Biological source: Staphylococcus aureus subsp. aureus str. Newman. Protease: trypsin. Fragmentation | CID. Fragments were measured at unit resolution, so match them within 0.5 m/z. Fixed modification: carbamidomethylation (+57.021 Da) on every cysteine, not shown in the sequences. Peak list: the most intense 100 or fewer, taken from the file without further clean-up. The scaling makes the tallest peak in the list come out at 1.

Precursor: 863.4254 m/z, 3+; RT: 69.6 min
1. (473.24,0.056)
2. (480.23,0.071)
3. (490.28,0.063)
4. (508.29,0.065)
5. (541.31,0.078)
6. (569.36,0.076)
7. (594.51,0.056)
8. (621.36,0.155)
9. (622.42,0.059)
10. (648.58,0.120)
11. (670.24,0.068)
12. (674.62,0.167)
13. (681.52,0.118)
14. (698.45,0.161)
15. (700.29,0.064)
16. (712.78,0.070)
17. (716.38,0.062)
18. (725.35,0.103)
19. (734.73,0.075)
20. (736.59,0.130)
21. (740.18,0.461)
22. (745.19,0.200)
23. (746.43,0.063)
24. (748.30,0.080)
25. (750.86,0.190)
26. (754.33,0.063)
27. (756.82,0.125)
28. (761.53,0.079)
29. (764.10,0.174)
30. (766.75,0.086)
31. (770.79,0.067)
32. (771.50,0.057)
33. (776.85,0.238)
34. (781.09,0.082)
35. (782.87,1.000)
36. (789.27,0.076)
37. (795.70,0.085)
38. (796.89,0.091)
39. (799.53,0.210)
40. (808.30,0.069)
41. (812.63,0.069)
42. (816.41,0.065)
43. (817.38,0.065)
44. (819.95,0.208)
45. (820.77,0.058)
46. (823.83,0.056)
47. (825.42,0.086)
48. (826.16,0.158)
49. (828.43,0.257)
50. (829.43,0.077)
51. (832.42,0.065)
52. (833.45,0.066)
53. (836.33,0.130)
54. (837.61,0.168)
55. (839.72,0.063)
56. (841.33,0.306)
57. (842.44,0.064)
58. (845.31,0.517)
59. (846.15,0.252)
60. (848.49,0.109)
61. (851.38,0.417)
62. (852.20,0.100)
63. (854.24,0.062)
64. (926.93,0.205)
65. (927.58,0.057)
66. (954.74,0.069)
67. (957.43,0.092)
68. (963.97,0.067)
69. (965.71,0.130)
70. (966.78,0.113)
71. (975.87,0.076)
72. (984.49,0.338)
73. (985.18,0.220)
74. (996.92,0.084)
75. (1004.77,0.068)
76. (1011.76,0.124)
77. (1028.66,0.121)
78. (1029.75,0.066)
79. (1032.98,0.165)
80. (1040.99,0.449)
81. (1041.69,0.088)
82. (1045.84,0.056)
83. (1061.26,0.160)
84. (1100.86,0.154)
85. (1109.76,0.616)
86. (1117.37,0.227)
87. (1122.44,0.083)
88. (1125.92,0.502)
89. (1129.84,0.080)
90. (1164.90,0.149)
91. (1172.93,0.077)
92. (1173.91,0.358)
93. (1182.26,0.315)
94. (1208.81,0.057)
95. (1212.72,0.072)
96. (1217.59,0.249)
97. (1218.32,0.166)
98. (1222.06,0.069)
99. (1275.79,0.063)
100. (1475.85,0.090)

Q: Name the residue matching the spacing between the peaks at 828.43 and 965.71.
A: The two peaks differ by 137.28; this matches histidine (H), residue mass 137.06.

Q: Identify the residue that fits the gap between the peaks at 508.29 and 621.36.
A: Peak-to-peak difference 113.07; matches leucine or isoleucine (L/I), residue mass 113.08.

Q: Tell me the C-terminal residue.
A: K, that is, lysine.

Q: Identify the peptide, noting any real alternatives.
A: LEGAHLDYEK(+8.01)ENSEHFNVEIAK(+8.01) (confidence 99%)

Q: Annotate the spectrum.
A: 490.28 b(5)-18, 508.29 b(5), 621.36 b(6), 622.42 b(6) M+1, 648.58 y(11)(2+), 681.52 y(6), 712.78 y(12)(2+), 740.18 y(18)(3+), 748.30 b(13)(2+), 750.86 b(19)(3+), 781.09 y(13)(2+), 782.87 y(20)(3+), 828.43 y(7), 829.43 y(7) M+1, 845.31 y(14)(2+), 926.93 y(15)(2+), 965.71 y(8), 984.49 y(16)(2+), 1011.76 b(17)(2+), 1028.66 b(9), 1029.75 b(9) M+1, 1040.99 y(17)(2+), 1061.26 b(18)(2+), 1109.76 y(18)(2+), 1125.92 b(19)(2+), 1173.91 y(20)(2+), 1182.26 b(20)(2+), 1217.59 b(21)(2+)

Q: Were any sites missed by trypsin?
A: None present.